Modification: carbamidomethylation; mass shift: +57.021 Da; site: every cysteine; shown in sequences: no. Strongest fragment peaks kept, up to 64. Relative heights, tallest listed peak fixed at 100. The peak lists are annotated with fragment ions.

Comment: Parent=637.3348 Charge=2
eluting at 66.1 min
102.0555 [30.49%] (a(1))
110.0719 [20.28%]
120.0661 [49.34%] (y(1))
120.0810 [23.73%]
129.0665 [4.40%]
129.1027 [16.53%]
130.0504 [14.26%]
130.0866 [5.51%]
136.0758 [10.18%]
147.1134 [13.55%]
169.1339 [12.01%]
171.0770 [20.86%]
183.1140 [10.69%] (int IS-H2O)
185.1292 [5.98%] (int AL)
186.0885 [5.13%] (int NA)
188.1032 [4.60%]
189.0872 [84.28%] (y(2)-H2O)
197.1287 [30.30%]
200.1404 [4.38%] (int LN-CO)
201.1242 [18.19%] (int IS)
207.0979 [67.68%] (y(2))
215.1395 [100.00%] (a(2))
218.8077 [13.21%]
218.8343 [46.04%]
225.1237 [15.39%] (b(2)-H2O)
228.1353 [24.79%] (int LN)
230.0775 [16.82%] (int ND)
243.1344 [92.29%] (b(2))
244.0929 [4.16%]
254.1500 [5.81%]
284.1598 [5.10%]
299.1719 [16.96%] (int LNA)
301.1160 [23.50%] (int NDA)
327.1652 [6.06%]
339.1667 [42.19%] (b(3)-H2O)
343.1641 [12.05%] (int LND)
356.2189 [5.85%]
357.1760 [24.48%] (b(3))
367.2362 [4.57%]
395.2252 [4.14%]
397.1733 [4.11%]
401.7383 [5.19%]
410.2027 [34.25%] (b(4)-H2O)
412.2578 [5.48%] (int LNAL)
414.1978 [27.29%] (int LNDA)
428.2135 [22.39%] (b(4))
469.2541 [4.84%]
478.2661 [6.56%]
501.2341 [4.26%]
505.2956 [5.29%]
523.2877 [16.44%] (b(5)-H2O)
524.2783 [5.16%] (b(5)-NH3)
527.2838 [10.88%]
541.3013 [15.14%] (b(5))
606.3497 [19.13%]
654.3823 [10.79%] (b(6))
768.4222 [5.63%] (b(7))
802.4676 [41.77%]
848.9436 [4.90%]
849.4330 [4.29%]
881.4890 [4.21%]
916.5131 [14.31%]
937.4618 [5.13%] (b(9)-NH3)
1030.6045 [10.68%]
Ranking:
1. ELNALLNDAIST [0.99]
PTMs: none; Monoisotopic mass: 1272.6561 Da; Backbone bonds with an ion: 8 of 11; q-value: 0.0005; Protein's organism: Drosophila melanogaster; Neutral mass: 1272.655 Da; Order not shown by the fragments: E1-L2, D8-I10

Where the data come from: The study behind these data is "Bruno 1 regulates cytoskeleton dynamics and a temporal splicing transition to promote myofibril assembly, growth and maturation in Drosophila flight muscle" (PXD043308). The sample is from Drosophila melanogaster. Recorded for this sample: material: flight muscle. The protein sample was treated with trypsin for digestion. Fragmentation: HCD; instrument: Q Exactive HF.